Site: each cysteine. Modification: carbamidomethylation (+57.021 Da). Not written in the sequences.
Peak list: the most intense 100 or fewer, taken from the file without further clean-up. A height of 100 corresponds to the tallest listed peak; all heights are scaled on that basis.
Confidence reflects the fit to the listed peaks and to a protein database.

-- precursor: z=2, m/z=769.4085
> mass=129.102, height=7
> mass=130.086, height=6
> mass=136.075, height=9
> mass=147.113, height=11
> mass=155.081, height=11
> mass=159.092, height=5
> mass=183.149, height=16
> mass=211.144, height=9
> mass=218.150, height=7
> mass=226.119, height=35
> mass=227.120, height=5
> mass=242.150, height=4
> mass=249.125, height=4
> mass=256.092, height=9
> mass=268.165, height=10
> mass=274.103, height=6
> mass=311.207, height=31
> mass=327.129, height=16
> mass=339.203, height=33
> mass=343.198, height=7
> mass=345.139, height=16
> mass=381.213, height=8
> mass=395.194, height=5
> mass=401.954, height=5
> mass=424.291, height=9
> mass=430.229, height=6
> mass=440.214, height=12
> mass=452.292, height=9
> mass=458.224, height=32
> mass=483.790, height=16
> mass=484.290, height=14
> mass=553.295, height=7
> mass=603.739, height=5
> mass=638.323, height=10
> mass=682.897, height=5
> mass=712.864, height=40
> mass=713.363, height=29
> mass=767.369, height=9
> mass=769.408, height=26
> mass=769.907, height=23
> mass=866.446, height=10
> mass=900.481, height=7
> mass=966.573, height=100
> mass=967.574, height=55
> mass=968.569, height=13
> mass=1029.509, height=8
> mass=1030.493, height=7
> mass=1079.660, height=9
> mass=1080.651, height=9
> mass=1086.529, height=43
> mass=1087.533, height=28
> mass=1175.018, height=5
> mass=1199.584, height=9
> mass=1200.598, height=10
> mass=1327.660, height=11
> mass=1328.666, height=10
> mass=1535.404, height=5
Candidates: {"LPGAIGYVEWAYAK": "99%"}
Modified residues: none; Elemental formula: C75H108N16O19; Calculated mass: 1536.7977 Da; Mass error: +3.1 ppm; Explained intensity: 54%; Bond coverage: 12 of 13; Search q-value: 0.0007; Source protein: Phosphate-binding protein PstS (pstS, A0AAW9CVT3); Residues: 207-220; Organism: Burkholderia thailandensis; Measured neutral mass: 1536.802 Da; Residues the ladder does not order: W10-A11
Assigned peaks:
129.102	y1-18
130.086	y1-17
136.075	Y immonium
147.113	y1
159.092	W immonium
183.149	a2
211.144	b2
218.150	y2
226.119	int PGA
227.120	int PGA 13C
242.150	int GAI
268.165	b3
311.207	a4
339.203	b4
381.213	y3
424.291	a5
452.292	b5
638.323	y5
712.864	y13^2
713.363	y13^2 13C
767.369	y6
769.408	precursor^2
769.907	precursor^2 13C
866.446	y7
900.481	b9
1029.509	y8
1086.529	y9
1087.533	y9 13C
1327.660	y12
1328.666	y12 13C

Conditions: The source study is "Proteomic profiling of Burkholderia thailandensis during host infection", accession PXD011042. The study covers Homo sapiens and Burkholderia thailandensis. Click reaction with biotin-alkyne and streptavidin enrichment; short SDS-PAGE lane cut into 10 bands, in-gel trypsin digestion; nanoLC C18 coupled to Q Exactive, data-dependent top-15, label-free spectral counting. The sample: extract: total lysate (input); fraction: gel band 9. The proteins were cleaved with trypsin. Measured on Q Exactive.